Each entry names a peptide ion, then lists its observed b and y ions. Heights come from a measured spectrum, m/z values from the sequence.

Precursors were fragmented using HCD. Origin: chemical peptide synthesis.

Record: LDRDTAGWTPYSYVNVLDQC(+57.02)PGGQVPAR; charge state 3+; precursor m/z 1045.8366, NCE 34
175.119 | 142 y1; 246.156 | 21 y2
343.209 | 677 y3; 385.219 | 16 b3
391.219 | 100 y8++; 442.277 | 130 y4
471.235 | 28 y9++; 508.743 | 22 b9++
535.264 | 21 y10++; 557.270 | 23 b10++
570.336 | 30 y5; 601.294 | 30 b5
627.357 | 65 y6; 638.801 | 18 b11++
672.331 | 55 b6; 682.318 | 39 b12++
684.379 | 108 y7; 729.353 | 70 b7
763.849 | 28 b13++; 781.432 | 1000 y8
870.405 | 25 b15++; 915.432 | 213 b8
919.939 | 46 b16++; 941.462 | 305 y9
1016.480 | 437 b9; 1069.521 | 281 y10
1184.548 | 382 y11; 1276.596 | 69 b11
1297.632 | 331 y12; 1363.628 | 73 b12
1396.700 | 72 y13; 1510.743 | 143 y14
1511.709 | 96 y27++; 1526.691 | 45 b13
1609.812 | 35 y15; 1625.759 | 39 b14
1739.802 | 26 b15; 1838.871 | 15 b16

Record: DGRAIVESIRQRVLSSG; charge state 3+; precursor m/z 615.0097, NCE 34
163.071 | 358 y2; 173.056 | 125 b2
250.103 | 155 y3; 329.157 | 217 b3
400.194 | 94 b4; 513.278 | 213 b5
549.307 | 183 b10++; 551.820 | 785 y10++
612.346 | 204 b6; 616.341 | 230 y11++
665.875 | 489 y12++; 722.418 | 584 y13++
741.389 | 385 b7; 746.416 | 262 y7
757.936 | 1000 y14++; 828.421 | 146 b8

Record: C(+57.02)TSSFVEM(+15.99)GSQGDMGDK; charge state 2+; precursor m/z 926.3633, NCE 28
262.086 | 404 b2; 319.161 | 323 y3
349.118 | 88 b3; 436.150 | 76 b4
450.202 | 346 y4; 583.218 | 90 b5
622.250 | 305 y6; 750.309 | 78 y7
837.341 | 133 y8; 894.362 | 901 y9
1041.398 | 623 y10; 1170.440 | 1000 y11
1269.509 | 632 y12; 1503.609 | 126 y14